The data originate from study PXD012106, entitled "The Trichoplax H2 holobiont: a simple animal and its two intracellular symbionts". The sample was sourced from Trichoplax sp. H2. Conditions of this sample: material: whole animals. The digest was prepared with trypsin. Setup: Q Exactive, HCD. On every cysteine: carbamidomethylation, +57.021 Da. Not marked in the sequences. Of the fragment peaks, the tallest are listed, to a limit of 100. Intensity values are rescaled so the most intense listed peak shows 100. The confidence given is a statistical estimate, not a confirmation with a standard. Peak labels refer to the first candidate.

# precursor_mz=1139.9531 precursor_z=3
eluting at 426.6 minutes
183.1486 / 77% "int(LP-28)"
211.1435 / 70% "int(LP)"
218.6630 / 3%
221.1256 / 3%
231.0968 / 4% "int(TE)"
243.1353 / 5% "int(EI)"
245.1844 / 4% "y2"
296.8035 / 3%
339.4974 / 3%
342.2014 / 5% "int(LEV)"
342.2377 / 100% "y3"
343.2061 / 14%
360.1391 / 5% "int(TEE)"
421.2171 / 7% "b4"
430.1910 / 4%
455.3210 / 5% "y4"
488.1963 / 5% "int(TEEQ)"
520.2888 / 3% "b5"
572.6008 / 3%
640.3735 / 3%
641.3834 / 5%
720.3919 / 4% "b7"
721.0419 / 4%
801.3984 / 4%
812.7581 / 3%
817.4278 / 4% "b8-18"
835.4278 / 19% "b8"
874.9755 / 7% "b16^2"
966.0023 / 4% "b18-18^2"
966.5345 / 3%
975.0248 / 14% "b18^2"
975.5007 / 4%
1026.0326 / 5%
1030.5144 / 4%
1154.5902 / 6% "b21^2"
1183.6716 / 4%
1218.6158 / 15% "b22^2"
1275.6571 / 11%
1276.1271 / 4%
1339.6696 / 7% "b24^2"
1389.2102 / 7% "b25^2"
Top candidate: VPSHVLSDPAEIDKFLTVTEEQLEVVSLPIL (90%)
Monoisotopic mass: 3416.8331 Da | Share of listed intensity explained: 81% | Bonds covered: 13 of 30 | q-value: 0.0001 | Protein match: TIP41-like protein (TRIADDRAFT_56416, B3RY27) | Position in protein: 238-268 | Neutral mass: 3416.837 Da | Order taken from the database: V1-H4, L6-S7, P9-L16, T17-V18, T19-E21, L23-E24, V26-S27